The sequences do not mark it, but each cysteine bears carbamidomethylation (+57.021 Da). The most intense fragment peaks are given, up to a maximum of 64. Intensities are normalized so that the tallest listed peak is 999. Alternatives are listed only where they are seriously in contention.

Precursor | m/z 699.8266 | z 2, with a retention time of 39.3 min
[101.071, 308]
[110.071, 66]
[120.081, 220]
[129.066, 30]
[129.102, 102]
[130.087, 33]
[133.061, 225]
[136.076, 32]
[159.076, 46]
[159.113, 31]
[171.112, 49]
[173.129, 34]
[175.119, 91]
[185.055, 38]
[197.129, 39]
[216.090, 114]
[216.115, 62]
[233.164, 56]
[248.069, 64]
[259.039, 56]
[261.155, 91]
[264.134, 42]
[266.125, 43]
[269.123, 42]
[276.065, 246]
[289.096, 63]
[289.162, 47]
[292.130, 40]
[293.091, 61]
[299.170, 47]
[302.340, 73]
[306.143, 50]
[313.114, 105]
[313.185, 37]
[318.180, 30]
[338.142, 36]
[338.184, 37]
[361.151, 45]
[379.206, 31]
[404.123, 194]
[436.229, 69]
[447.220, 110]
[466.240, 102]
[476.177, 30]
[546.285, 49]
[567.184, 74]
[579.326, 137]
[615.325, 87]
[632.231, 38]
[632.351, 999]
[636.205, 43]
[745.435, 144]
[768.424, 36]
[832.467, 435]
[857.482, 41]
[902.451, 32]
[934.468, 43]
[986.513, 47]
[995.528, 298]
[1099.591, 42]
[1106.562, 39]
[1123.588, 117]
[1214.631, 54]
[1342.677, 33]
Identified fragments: 175.12 y1 | 289.16 y2 | 436.23 y3 | 632.35 y5 | 745.44 y6 | 832.47 y7 | 995.53 y8 | 1123.59 y9 | 276.07 b2 | 404.12 b3 | 567.18 b4 | 615.33 y5-17 | 1106.56 y9-17 | 636.21 b5-18 | 248.07 a2 | 197.13 internal PV | 264.13 internal QY-28 | 289.10 internal CQ | 292.13 internal QY | 101.07 Q immonium | 120.08 F immonium | 136.08 Y immonium
Peptide call: DCQYSIPVFNR
Est. probability: 99%
Mods: only the fixed ones
Molecular formula: C61H91N17O19S
Precursor error: -0.8 ppm
Intensity explained: 60%

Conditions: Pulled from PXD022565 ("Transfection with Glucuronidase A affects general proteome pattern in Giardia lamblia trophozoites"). Derived from Giardia duodenalis assemblage B. Sample details: strain: WBC6; material: trophozoites; genotype: wild type (untransfected); medium: modified TYI-S-33. The proteins had been digested by trypsin. The measurements used Q Exactive HF as the mass spectrometer and HCD for fragmentation.